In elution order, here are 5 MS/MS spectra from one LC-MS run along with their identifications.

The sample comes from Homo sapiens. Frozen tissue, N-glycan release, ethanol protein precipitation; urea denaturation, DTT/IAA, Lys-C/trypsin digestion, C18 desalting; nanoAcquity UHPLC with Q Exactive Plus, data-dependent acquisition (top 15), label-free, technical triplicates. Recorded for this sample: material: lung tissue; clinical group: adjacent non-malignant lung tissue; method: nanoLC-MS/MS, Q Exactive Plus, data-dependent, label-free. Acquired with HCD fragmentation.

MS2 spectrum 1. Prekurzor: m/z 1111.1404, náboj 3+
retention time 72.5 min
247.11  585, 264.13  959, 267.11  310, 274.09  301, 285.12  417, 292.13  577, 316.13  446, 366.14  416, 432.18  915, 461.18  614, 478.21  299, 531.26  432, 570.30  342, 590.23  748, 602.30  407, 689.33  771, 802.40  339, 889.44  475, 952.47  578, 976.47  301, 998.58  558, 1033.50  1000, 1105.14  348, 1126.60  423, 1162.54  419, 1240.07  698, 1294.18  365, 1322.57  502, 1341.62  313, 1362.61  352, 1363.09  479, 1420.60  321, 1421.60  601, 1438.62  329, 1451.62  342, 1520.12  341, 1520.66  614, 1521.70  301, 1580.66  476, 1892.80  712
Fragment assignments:
  285.12 y2 +EH
  432.18 y3 +F
  531.26 y4 +V
  602.30 y5 +A
  689.33 y6 +S
  802.40 y7 +L
  889.44 y8 +S
  976.47 y9 +S
  1033.50 y10 +G
  1162.54 y11 +E
  1322.57 y12 +C(cam)
  1451.62 y13 +E
  1580.66 y14 +E
  1892.80 y17 +PSQ
  292.13 b2 +QY
  478.21 b3 +W
  1438.62 b10
  267.11 y2-H2O
  461.18 b3-NH3
  590.23 b4-NH3
  1420.60 b10-H2O
  1421.60 b10-NH3
  264.13 a2
  1105.14 p-NH3^3
  316.13 internal WE
Candidates, best first: {"QYWEYQFQHQPSQEEC(cam)EGSSLSAVFEH isolated at M+1": "90%"}

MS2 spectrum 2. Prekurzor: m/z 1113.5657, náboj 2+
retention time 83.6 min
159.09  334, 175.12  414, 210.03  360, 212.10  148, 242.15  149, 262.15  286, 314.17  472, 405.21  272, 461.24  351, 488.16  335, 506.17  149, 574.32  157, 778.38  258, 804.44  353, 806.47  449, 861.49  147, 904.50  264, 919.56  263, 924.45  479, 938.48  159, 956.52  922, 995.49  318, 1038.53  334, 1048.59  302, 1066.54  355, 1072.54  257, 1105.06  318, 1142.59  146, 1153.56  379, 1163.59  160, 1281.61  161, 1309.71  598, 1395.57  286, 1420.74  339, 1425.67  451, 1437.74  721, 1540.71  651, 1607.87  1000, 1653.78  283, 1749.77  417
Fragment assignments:
  806.47 y7
  919.56 y8 +I
  1048.59 y9 +E
  1309.71 y11 +NF
  1607.87 y14 +GLQ
  804.44 y14^2
  904.50 y16^2 +SI
  506.17 b5
  1420.74 y12-NH3
  488.16 b5-H2O
  1105.06 p-NH3^2
  314.17 internal EIA
  461.24 internal FEIA
Candidates, best first: {"DSSESIGLQNFEIAKDFVVK": "90%"}

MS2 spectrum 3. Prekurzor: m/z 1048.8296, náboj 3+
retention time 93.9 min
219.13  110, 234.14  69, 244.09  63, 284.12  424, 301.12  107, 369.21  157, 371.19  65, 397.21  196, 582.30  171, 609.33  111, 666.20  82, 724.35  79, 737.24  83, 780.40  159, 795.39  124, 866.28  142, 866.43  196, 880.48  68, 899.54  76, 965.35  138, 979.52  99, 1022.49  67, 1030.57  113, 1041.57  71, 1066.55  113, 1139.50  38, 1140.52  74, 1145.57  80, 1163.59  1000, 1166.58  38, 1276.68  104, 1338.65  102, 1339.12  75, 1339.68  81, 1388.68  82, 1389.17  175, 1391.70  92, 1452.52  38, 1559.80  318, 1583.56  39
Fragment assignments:
  234.14 y2 +SK
  609.33 y5 +FVE
  724.35 y6 +D
  795.39 y7 +A
  866.43 y8 +A
  979.52 y9 +L
  1066.55 y10 +S
  1163.59 y11 +P
  582.30 y11^2
  1276.68 y12 +L
  1391.70 y13 +D
  1559.80 y15 +PA
  780.40 y15^2
  1145.57 y11-H2O
  244.09 internal EN
  284.12 internal PAD
  369.21 internal PSLA
  371.19 internal LAAD
  397.21 internal PADL
Candidates, best first: {"(ac)-KSHC(cam)IAEVENDEMPADLPSLAADFVESK": "90%"}

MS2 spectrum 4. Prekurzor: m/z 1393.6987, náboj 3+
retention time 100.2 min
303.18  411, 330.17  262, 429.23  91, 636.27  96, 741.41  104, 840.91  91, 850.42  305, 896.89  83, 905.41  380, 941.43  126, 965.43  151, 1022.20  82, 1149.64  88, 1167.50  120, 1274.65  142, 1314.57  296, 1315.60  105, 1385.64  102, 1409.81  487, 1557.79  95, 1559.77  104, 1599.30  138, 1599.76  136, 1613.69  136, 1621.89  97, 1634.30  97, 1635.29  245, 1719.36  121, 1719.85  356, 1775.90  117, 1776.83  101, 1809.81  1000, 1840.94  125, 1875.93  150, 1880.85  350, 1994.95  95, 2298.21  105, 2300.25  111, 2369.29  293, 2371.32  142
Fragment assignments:
  303.18 y2 +QR
  636.27 y5 +SMD
  850.42 y7 +TL
  965.43 y8 +D
  1167.50 y10 +SD
  1314.57 y11 +F
  1613.69 y14 +NNA
  1809.81 y16 +PV
  905.41 y16^2
  1880.85 y17 +A
  1634.30 y30^2
  1719.36 y32^2 +GL
  1775.90 y33^2 +L
  330.17 b3 +TDL
  429.23 b4 +V
  741.41 b7 +AQL
  1409.81 b14
  1621.89 b16 +PD
  2298.21 b22
  1149.64 b22^2
  2369.29 b23 +A
  896.89 y16-NH3^2
Candidates, best first: {"TDLVAQLGLASALRPDGEYTLLAPVNNAFSDDTLSMDQR isolated at M+1": "90%"}

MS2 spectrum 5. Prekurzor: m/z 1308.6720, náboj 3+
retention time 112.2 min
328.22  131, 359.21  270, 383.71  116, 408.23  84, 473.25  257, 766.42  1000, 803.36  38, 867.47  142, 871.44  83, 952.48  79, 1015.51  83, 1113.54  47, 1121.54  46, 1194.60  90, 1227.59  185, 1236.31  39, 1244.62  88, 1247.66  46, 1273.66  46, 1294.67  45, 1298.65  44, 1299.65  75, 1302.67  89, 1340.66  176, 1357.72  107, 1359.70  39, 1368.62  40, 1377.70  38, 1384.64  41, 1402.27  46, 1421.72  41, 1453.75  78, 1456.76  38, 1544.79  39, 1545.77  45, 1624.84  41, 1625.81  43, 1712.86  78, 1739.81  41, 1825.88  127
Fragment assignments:
  359.21 y3 +PSR
  473.25 y4 +N
  766.42 y7 +PPV
  383.71 y7^2
  867.47 y8 +T
  1113.54 y10 +DM
  1227.59 y11 +N
  1340.66 y12 +L
  1453.75 y13 +L
  1624.84 y15 +GN
  1825.88 y17 +NS
  328.22 b3 +TLI
  1244.62 b11
  1357.72 b12 +I
  1302.67 p-NH3^3
  408.23 internal PPVN
Candidates, best first: {"TLILNPDNSFEILVDQSVVNSGNLLNDMTPPVNPSR isolated at M+1": "85%"}